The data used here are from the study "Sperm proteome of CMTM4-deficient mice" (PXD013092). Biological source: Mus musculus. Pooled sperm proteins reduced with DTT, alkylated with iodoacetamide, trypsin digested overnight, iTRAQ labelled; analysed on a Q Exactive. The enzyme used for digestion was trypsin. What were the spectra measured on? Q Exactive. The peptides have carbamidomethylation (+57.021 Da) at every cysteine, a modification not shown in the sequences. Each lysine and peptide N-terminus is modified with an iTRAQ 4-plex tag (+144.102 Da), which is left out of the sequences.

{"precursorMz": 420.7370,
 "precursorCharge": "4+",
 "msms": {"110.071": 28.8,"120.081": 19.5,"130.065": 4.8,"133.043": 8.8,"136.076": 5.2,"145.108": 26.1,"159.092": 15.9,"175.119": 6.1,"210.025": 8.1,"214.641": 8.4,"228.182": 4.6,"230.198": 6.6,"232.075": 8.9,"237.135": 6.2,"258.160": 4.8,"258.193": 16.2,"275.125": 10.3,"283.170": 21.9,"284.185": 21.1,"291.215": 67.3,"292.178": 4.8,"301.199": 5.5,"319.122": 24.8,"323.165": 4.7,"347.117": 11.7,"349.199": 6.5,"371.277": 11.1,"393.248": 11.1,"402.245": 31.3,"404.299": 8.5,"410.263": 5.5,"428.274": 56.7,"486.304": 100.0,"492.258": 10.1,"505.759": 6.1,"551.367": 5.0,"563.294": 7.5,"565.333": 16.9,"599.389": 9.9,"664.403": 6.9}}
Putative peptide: ILDIACWVHHK (0.99)
Modified residues: only the fixed ones
Precursor error: -1.9 ppm
Share of listed intensity explained: 74%
Cleavages seen: 9 of 10
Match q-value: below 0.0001
From protein: Cathepsin D (Ctsd, P18242)
Species: Mus musculus
Residues whose order the peaks leave open: C6-W7
Peak identities:
- 110.071: H immonium
- 133.043: C(cam) immonium
- 145.108: tag ion
- 159.092: W immonium
- 214.641: y2²⁺
- 230.198: a1
- 232.075: internal AC
- 237.135: internal VH
- 258.193: b1
- 275.125: internal HH
- 283.170: y3²⁺
- 291.215: y1
- 319.122: internal CW-CO
- 347.117: internal CW
- 371.277: b2
- 410.263: y2-H2O
- 428.274: y2
- 486.304: b3
- 505.759: y6²⁺
- 565.333: y3
- 599.389: b4
- 664.403: y4